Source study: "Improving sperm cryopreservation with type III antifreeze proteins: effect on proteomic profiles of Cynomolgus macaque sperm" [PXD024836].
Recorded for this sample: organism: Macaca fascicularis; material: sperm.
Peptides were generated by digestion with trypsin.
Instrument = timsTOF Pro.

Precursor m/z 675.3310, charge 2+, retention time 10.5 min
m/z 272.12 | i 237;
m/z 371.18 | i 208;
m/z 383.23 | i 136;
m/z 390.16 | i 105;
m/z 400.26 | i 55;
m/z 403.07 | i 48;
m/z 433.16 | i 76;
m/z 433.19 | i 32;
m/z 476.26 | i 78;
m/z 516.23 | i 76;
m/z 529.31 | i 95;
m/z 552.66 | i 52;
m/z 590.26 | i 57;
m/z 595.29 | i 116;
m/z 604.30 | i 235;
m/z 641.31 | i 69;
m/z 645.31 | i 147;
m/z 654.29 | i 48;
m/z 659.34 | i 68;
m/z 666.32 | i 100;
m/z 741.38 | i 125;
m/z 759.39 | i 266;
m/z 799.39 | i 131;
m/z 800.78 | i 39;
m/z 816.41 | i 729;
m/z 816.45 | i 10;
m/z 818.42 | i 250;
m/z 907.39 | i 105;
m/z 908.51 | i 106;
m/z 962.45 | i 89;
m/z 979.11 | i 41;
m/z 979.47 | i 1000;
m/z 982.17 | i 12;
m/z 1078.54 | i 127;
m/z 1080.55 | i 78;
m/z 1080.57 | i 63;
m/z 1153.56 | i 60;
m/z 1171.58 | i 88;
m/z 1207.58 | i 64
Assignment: AAEVYGTEEKPR
ID confidence: 99%
Next best: -
Error: -11.0 ppm
Matched intensity: 66%
Termini: one end was not made by the enzyme
Peak annotations: y3 (400.26); y6 (759.39); y7 (816.41); y8 (979.47); y9 (1078.54); y10 (1207.58); y10++ (604.30); b3 (272.12); b4 (371.18); y3-NH3 (383.23); y6-H2O (741.38); y8-NH3 (962.45); y10-H2O++ (595.29); b5-H2O (516.23); p-H2O++ (666.32)